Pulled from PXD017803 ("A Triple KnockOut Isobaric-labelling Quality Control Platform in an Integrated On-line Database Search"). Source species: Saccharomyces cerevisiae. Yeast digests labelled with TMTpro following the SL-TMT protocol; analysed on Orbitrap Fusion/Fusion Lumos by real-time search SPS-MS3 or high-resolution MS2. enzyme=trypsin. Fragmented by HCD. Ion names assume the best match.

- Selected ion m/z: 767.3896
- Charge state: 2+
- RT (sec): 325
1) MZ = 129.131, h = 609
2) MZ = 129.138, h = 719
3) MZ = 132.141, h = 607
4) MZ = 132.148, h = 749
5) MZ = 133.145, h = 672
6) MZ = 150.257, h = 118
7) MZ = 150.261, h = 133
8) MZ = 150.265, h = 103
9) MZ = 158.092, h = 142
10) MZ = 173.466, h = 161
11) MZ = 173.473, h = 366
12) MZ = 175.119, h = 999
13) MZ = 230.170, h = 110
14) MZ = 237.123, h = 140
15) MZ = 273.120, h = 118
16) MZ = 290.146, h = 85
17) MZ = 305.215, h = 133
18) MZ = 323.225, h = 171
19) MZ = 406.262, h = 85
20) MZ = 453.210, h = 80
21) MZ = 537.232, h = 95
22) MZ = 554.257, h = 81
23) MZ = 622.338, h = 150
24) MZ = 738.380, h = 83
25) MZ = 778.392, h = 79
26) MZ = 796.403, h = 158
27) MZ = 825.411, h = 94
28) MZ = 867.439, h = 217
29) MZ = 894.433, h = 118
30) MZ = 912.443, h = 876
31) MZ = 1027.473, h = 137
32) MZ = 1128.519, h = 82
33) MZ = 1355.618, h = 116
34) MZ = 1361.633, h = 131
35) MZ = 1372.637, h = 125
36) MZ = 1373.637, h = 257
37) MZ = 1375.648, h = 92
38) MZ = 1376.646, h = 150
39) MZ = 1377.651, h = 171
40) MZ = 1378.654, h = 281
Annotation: 175.12 = y(1) +R; 290.15 = y(2) +D; 453.21 = y(3) +Y; 554.26 = y(4) +T; 738.38 = y(6) +AL; 825.41 = y(7) +S; 912.44 = y(8) +S; 1027.47 = y(9) +D; 1128.52 = y(10) +T; 406.26 = b(1) +(itraq8)-T; 622.34 = b(3) +TD; 796.40 = b(5) +SS; 867.44 = b(6) +A; 158.09 = y(1)-17; 273.12 = y(2)-17; 537.23 = y(4)-17; 894.43 = y(8)-18; 778.39 = b(5)-18; 305.22 = tag ion
Candidate: (itraq8)-TTDSSALTYDR (0.99)
Precursor mass error: +1.4 ppm
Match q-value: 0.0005
Precursor neutral mass: 1532.765 Da
Residues the ladder does not order: none